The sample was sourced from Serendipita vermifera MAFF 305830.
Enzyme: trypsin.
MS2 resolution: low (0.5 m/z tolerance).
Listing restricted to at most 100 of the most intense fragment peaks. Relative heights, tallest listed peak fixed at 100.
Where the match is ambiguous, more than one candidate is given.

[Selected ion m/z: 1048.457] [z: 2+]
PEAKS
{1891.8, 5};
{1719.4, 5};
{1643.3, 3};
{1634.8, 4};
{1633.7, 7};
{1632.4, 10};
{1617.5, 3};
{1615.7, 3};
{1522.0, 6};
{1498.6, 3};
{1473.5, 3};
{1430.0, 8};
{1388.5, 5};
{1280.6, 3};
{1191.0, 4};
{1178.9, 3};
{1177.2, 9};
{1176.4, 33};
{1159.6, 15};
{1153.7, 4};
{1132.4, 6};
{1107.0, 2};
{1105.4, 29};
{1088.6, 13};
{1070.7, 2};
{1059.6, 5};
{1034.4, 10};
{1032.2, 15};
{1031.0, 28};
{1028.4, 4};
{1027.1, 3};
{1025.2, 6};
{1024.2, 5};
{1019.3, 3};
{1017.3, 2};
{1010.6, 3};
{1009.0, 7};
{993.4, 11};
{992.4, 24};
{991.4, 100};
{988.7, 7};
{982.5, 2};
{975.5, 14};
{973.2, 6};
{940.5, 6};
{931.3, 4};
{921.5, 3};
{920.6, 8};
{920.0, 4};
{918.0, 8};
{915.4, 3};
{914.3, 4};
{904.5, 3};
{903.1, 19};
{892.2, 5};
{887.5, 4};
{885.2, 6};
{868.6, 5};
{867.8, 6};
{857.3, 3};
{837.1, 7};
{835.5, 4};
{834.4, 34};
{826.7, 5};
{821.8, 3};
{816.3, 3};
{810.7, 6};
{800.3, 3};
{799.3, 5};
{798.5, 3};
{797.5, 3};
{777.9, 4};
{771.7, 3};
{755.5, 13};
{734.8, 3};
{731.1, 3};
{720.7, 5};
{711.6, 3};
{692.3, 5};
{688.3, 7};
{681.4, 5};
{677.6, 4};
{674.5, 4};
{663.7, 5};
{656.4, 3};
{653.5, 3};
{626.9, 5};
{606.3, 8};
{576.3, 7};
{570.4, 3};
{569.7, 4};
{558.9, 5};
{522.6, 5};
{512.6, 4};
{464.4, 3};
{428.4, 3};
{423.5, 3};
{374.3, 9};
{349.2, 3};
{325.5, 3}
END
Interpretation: AFNEDDEVNAPCGGAAASTTR 99%
Chemical formula: C84H130N26O35S
Backbone bonds with an ion: 5 of 20
Source protein: Copper acquisition factor BIM1-like domain-containing protein (M408DRAFT_325468, A0A0C3BR11)
Organism: Serendipita vermifera
Residues the ladder does not order: A1-D6, E7-V8, P11-A15, A16-R21
Matched peaks: y6 (606.3), b6 (692.3), y11 (991.4), y11 iso1 (992.4), b9-NH3 (1017.3), b9 (1034.4), b10 (1105.4), y13-NH3 (1159.6), y13 (1176.4), b15-NH3 (1473.5), b17-NH3 (1615.7)